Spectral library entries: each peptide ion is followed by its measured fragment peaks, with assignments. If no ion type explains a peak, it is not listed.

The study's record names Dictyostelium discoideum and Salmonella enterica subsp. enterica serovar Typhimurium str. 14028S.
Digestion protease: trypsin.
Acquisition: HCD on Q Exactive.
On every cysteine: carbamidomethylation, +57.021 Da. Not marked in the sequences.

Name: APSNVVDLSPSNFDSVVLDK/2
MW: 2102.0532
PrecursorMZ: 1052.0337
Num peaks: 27
120.080 11 Imm-F
130.086 11 y(1)-NH3
141.101 22 a(2)
147.112 16 y(1)
169.096 19 b(2)
262.139 13 y(2)
299.134 44 int(PSN)
370.167 35 b(4)
375.220 16 y(3)
398.202 48 int(PSNV)
441.242 76 a(5)
452.205 29 b(5)-NH3
469.234 78 b(5)
474.290 12 y(4)
497.272 22 int(PSNVV)
540.310 17 a(6)
551.276 11 b(6)-NH3
568.304 25 b(6)
612.295 12 int(PSNVVD)
648.262 10 int(PSNFDS)
660.392 25 y(6)
1220.611 100 y(11)
1307.638 73 y(12)
1420.704 17 y(13)
1421.705 18 y(13) isotope
1535.750 72 y(14)
1634.788 48 y(15)
Est. probability: 99%

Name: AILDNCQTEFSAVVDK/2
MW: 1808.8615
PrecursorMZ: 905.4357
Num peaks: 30
120.080 7 Imm-F
129.102 8 y(1)-H2O
130.086 6 y(1)-NH3
133.043 6 Imm-C(cam)
147.112 32 y(1)
157.133 100 a(2)
185.128 92 b(2)
201.123 7 int(LD-CO)
229.117 8 int(LD)
262.138 57 y(2)
275.079 5 int(NC)
298.212 16 b(3)
343.160 16 int(LDN)
361.207 62 y(3)
390.105 4 int(DNC)
413.238 7 b(4)
460.276 30 y(4)
527.279 7 b(5)
531.311 19 y(5)
618.343 43 y(6)
642.299 4 y(11)++
687.312 4 b(6)
765.413 41 y(7)
894.457 30 y(8)
995.498 59 y(9)
1105.542 6 y(10)-H2O
1106.532 14 y(10)-NH3
1123.547 22 y(10)
1283.585 26 y(11)
1512.655 36 y(13)
Est. probability: 99%